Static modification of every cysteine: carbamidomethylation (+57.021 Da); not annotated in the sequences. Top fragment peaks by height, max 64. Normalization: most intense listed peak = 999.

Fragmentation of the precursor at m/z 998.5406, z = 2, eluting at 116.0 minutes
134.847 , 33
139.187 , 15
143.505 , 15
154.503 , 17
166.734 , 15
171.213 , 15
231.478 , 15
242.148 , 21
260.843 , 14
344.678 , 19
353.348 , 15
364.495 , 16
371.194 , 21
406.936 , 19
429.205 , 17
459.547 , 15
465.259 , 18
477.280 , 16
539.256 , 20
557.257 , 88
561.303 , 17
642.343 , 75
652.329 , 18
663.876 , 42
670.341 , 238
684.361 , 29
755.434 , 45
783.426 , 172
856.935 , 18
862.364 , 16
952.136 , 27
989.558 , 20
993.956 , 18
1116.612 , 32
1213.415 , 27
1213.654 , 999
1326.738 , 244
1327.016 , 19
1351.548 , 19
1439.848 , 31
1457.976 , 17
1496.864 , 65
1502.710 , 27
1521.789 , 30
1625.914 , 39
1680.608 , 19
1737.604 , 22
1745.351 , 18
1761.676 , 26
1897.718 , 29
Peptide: AAVEEGILPGGGTALVK(succ)ASR, probability 90%
Formula: C86H146N24O30 | Theoretical neutral mass: 1995.0637 Da | Mass error: +1.5 ppm | Explained intensity: 75% | Bonds covered: 8 of 19 | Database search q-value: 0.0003 | Protein match: Heat shock protein 60, mitochondrial (HSP60, P19882) | Position in protein: 427-446 | Species: Saccharomyces cerevisiae | Precursor neutral mass: 1995.067 Da | Order not fixed by the main ion series: A1-V3, G10-V16, K17-R20
Peak assignments:
| m/z | ion |
|---|---|
| 242.148 | b3 |
| 371.194 | b4 |
| 539.256 | b6-H2O |
| 557.257 | b6 |
| 561.303 | y4 |
| 652.329 | b7-H2O |
| 663.876 | y13++ |
| 670.341 | b7 |
| 755.434 | y6-H2O |
| 783.426 | b8 |
| 989.558 | p-H2O++ |
| 1116.612 | y11 |
| 1213.654 | y12 |
| 1326.738 | y13 |
| 1439.848 | y14 |
| 1496.864 | y15 |
| 1625.914 | y16 |

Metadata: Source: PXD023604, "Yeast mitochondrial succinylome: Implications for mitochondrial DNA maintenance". Derived from Saccharomyces cerevisiae. Recorded for this sample: material: mitochondria (mitoplasts); genotype: wild type; extract: anti-succinyllysine enrichment. Enzymatic digestion was performed using trypsin. The spectra come from LTQ Orbitrap Elite, and fragmentation was by HCD.